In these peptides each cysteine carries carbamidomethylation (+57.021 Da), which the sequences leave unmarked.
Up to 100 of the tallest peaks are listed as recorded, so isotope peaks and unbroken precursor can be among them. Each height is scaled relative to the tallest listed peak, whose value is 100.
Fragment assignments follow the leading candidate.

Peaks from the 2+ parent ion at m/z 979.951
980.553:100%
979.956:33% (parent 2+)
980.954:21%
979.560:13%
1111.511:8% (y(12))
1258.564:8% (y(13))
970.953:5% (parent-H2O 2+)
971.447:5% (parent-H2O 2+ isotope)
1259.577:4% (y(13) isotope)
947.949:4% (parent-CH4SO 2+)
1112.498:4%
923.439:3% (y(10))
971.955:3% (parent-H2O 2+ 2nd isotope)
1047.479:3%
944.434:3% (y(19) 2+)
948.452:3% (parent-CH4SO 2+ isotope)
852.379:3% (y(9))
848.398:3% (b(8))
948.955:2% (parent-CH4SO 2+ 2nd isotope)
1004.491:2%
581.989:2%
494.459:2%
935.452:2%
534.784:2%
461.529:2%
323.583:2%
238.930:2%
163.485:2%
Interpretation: APSCATLFSTASSGNM[Oxidation]GVGK
Probability: 90%
Formula: C80H131N23O30S2; Bond coverage: 5 of 19; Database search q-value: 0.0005; Observed mass: 1957.887 Da; Order not shown by the fragments: P2-L7, S9-T10, S12-K20

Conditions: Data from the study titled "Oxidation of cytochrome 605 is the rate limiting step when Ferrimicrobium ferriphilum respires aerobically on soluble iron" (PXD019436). Source species: Ferrimicrobium acidiphilum DSM 19497. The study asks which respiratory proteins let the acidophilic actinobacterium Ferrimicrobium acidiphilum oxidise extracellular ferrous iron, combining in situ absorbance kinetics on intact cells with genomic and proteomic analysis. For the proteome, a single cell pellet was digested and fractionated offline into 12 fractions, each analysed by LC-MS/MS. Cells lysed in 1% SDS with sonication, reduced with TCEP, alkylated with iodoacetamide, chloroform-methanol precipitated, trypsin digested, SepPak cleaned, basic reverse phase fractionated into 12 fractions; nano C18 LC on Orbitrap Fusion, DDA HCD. Sample details: strain: DSM 19497; material: cells. For digestion, trypsin was used. Fragment spectra were generated by HCD and measured on Orbitrap Fusion.